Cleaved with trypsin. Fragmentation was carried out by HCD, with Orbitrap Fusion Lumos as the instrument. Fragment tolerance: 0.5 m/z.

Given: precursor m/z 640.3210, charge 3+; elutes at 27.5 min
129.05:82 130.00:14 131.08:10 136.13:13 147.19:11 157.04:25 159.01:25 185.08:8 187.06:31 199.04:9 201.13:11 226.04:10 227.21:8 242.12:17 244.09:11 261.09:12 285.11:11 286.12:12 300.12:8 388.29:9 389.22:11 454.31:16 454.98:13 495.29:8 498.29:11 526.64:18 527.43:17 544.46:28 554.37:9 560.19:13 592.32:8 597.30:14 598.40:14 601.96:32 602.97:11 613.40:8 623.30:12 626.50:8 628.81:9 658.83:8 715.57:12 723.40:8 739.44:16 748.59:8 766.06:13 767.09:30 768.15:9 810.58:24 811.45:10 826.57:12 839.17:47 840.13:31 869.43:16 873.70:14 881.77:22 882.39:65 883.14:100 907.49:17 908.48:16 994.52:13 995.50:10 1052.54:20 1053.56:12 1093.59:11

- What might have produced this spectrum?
  LQFHNVKPECLDAYNK (prob. 0.99)

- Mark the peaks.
  129.05: y1-H2O+
136.13: Y immonium
147.19: y1+
242.12: b2+
244.09: y2-NH3+
261.09: y2+
389.22: b3+
495.29: y4+
560.19: y14+++
592.32: y5-H2O+
623.30: b5-NH3+
723.40: y6+
739.44: b6+
748.59: b13++
766.06: y13++
826.57: y7+
839.17: y14++
1052.54: y9+
1053.56: y9+ 13C
1093.59: b9+

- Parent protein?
  Protein NipSnap homolog 2 (Nipsnap2, O55126), residues 71 to 86.